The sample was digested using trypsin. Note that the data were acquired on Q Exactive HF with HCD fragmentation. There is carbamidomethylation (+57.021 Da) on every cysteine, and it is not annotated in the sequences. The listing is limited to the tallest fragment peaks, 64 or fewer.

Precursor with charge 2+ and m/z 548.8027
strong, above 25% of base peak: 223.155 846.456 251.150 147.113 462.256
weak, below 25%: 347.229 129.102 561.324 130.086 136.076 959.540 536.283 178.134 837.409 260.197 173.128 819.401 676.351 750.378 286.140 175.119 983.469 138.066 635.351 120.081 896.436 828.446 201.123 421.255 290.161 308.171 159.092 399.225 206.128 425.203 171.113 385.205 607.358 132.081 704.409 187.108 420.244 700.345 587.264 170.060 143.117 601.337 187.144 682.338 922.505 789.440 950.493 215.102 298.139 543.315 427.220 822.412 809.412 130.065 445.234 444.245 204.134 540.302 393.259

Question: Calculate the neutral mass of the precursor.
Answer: 1095.591 Da, obtained as 2 × (m/z − 1.00728).

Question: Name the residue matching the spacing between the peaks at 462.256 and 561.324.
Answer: They sit 99.068 apart, and that matches valine (V) (residue mass 99.068).

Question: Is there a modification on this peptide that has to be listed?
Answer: No, none to report.

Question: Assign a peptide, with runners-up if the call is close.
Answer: HIGIDVDSIK
Chance of being right: 99%

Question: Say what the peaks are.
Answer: 129.102 y1-H2O, 130.086 y1-NH3, 143.117 internal IG-CO, 147.113 y1, 171.113 internal IG, 173.128 internal SI-CO, 187.108 internal DV-CO, 201.123 internal SI, 215.102 internal DV, 223.155 a2, 251.150 b2, 260.197 y2, 286.140 internal GID, 290.161 b3-H2O, 308.171 b3, 347.229 y3, 385.205 internal GIDV, 393.259 a4, 399.225 internal IGID, 421.255 b4, 444.245 y4-H2O, 462.256 y4, 536.283 b5, 543.315 y5-H2O, 561.324 y5, 607.358 a6, 635.351 b6, 676.351 y6, 750.378 b7, 789.440 y7, 809.412 a8, 819.401 b8-H2O, 828.446 y8-H2O, 837.409 b8, 846.456 y8, 950.493 b9, 959.540 y9